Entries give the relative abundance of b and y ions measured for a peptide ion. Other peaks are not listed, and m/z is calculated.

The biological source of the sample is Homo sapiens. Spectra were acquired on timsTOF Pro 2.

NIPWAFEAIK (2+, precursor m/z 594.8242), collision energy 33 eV
228.1343;44 b2,
331.2340;39 y3,
460.2766;45 y4,
607.3450;57 y5,
678.3821;100 y6,
864.4614;50 y7,
961.5142;58 y8

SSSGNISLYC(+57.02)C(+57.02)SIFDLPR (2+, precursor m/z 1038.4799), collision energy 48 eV
272.1717;100 y2,
385.2558;82 y3,
433.1678;88 b5,
500.2827;91 y4,
546.2518;98 b6,
633.2838;81 b7,
647.3511;91 y5,
746.3679;38 b8,
760.4352;53 y6,
847.4672;42 y7,
909.4312;56 b9,
1007.4979;78 y8,
1167.5286;60 y9,
1330.5918;7 y10,
1443.6759;24 y11,
1530.7080;18 y12

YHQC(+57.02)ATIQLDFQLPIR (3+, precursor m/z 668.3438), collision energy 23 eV
381.1554;2 b6(2+),
385.2558;54 y3,
387.2371;3 y6(2+),
429.1881;29 b3,
437.6974;26 b7(2+),
444.7505;23 y7(2+),
498.3398;29 y4,
501.2926;21 y8(2+),
501.7267;65 b8(2+),
558.2687;100 b9(2+),
565.3218;35 y9(2+),
589.2188;43 b4,
615.7822;49 b10(2+),
621.8639;18 y10(2+),
626.3984;31 y5,
660.2559;26 b5,
689.3165;25 b11(2+),
753.3457;27 b12(2+),
761.3035;40 b6,
773.4669;20 y6,
809.8878;26 b13(2+),
851.9509;27 y14(2+),
858.4141;17 b14(2+),
874.3876;59 b7,
888.4938;90 y7,
914.9562;19 b15(2+),
1001.5778;25 y8,
1002.4462;34 b8,
1115.5303;14 b9,
1129.6365;21 y9,
1230.5571;23 b10,
1377.6256;12 b11

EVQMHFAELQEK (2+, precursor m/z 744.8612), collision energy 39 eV
357.1768;82 b3,
517.2980;63 y4,
625.2762;20 b5,
717.3777;100 y6,
772.3447;46 b6,
843.3818;87 b7,
864.4462;21 y7,
972.4244;61 b8,
1001.5051;31 y8

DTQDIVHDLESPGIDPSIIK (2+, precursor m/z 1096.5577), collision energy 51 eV
345.1405;91 b3,
460.1674;74 b4,
557.3657;84 y5,
573.2515;100 b5,
672.3199;63 b6,
672.3926;41 y6,
809.3788;42 b7,
842.4982;36 y8,
924.4058;64 b8,
939.5510;66 y9,
1026.5830;62 y10,
1037.4899;27 b9,
1155.6256;45 y11,
1166.5323;49 b10,
1253.5645;53 b11,
1268.7096;14 y12,
1350.6172;36 b12,
1383.7366;31 y13,
1520.7955;62 y14

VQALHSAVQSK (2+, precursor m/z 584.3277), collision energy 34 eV
228.1343;72 b2,
299.1714;44 b3,
362.2034;23 y3,
412.2554;67 b4,
461.2718;40 y4,
532.3090;40 y5,
549.3143;39 b5,
619.3409;31 y6,
636.3464;63 b6,
707.3835;22 b7,
756.3999;100 y7,
806.4519;58 b8,
869.4839;25 y8,
934.5105;33 b9,
940.5211;69 y9,
1068.5796;27 y10

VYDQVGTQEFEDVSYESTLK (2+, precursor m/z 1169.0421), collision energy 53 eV
361.2445;100 y3,
577.3192;99 y5,
605.2930;71 b5,
763.3621;11 b7,
827.4146;87 y7,
1020.4633;71 b9,
1041.5099;83 y9,
1167.5317;64 b10,
1170.5525;87 y10

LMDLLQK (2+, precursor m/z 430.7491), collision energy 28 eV
275.1714;38 y2,
360.1588;50 b3,
388.2554;37 y3,
501.3395;50 y4,
616.3665;100 y5,
747.4069;18 y6

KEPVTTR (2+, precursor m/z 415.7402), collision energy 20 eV
258.1448;21 b2,
377.2143;38 y3,
476.2827;31 y4,
555.3137;49 b5,
573.3355;100 y5,
656.3614;6 b6,
702.3781;55 y6

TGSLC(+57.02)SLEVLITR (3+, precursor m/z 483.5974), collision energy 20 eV
251.6710;39 y4(2+),
276.1666;29 y2,
389.2507;100 y3,
502.3347;41 y4,
947.4503;9 b9,
1060.5343;17 b10

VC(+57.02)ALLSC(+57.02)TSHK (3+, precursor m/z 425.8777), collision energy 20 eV
260.1064;27 b2,
284.1717;18 y2,
316.6447;19 y5(2+),
331.1435;37 b3,
360.1607;25 y6(2+),
371.2037;7 y3,
416.7027;18 y7(2+),
444.2275;24 b4,
472.2514;17 y4,
473.2448;15 y8(2+),
508.7633;85 y9(2+),
557.3116;11 b5,
565.2601;18 b10(2+),
588.7786;100 y10(2+),
632.2820;20 y5,
719.3141;65 y6,
832.3982;33 y7,
945.4822;35 y8,
1016.5193;9 y9

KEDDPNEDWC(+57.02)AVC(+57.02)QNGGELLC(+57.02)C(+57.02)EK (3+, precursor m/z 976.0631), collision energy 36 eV
436.1860;50 y3,
472.1856;65 b8(2+),
488.1987;73 b4,
596.2167;39 y4,
645.2406;100 b10(2+),
654.2896;68 y11(2+),
699.2944;19 b6,
709.3008;50 y5,
730.2933;34 b12(2+),
734.3049;57 y12(2+),
783.8391;68 y13(2+),
810.3087;57 b13(2+),
819.3577;34 y14(2+),
822.3848;22 y6,
828.3370;25 b7,
959.8702;14 b16(2+),
988.3809;50 b17(2+),
1008.4489;41 y8,
1049.9261;73 y17(2+),
1065.4703;43 y9,
1165.9862;60 b20(2+),
1179.5133;37 y10,
1246.0016;42 b21(2+),
1360.5110;86 b11,
1459.5795;32 b12,
1467.6025;36 y12

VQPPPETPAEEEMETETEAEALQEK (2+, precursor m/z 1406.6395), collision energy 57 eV
325.1870;49 b3,
648.3351;73 b6,
917.4575;54 y8,
917.4727;51 b9,
1508.6785;100 y13